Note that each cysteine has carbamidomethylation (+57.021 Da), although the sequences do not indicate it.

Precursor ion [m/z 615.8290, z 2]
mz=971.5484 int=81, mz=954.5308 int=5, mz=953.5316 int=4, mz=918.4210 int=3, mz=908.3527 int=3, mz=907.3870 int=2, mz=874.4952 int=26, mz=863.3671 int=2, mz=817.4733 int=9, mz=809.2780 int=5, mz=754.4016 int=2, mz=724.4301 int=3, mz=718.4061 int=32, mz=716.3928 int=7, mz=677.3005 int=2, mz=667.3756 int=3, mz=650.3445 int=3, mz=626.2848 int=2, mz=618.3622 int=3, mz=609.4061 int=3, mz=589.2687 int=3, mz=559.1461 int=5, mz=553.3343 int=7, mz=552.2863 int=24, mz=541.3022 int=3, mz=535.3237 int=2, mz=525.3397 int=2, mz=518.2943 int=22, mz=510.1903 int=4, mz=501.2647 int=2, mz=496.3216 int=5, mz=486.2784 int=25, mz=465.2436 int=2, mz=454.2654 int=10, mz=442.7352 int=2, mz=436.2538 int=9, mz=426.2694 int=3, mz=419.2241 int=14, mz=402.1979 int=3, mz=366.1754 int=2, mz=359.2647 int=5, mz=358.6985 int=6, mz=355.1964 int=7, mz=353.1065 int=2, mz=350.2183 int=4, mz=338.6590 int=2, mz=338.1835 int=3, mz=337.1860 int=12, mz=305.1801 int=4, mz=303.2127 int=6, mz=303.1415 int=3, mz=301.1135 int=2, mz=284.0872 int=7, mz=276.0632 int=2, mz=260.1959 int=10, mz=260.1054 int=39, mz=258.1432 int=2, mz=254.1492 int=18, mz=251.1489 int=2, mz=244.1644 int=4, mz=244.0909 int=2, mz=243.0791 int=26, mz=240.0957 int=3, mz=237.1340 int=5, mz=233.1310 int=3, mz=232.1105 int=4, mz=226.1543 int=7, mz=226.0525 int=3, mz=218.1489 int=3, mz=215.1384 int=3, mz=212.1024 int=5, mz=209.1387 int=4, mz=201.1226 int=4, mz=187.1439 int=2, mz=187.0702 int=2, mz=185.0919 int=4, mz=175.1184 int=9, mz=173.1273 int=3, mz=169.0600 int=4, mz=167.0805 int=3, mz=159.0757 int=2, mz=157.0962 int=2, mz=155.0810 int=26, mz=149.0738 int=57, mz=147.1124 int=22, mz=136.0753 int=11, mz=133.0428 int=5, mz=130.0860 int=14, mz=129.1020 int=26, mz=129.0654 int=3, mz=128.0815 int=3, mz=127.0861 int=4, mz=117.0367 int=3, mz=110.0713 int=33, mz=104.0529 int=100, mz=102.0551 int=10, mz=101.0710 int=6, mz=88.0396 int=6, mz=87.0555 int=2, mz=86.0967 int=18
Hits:
#1 MQPGVTVVNSAK (confidence 0.99)
Modifications: none; Elemental formula: C52H91N15O17S; Mass error: -0.3 ppm; Bond coverage: 9 of 11; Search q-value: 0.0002; Protein match: Large ribosomal subunit protein uL6 (AaeL_AAEL007699, Q171B4); Taxon: Aedes aegypti
Peaks accounted for:
- 104.0529: M immonium
- 971.5484: y10
- 260.1054: b2
- 718.4061: y7
- 874.4952: y9
- 243.0791: b2-NH3
- 155.0810: int(PG)
- 129.1020: y1-H2O
- 486.2784: y10(2+)
- 518.2943: y5
- 147.1124: y1
- 254.1492: int(PGV)
- 419.2241: y4
- 130.0860: y1-NH3
- 454.2654: int(PGVTV)
- 817.4733: y8
- 553.3343: int(PGVTVV)
- 355.1964: int(PGVT)
- 101.0710: Q immonium
- 954.5308: y10-NH3
- 201.1226: y2-NH3
- 232.1105: a2
- 127.0861: int(PG-CO)
- 305.1801: y3
- 953.5316: y10-H2O
- 402.1979: y4-NH3
- 218.1489: y2
- 541.3022: y11-H2O(2+)
- 258.1432: int(GVT)
- 87.0555: N immonium
- 501.2647: y5-NH3
- 159.0757: int(SA)
- 157.0962: int(GV)

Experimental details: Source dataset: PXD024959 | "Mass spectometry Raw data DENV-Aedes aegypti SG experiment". The study covers Aedes aegypti and Dengue virus. The proteins were cleaved with trypsin.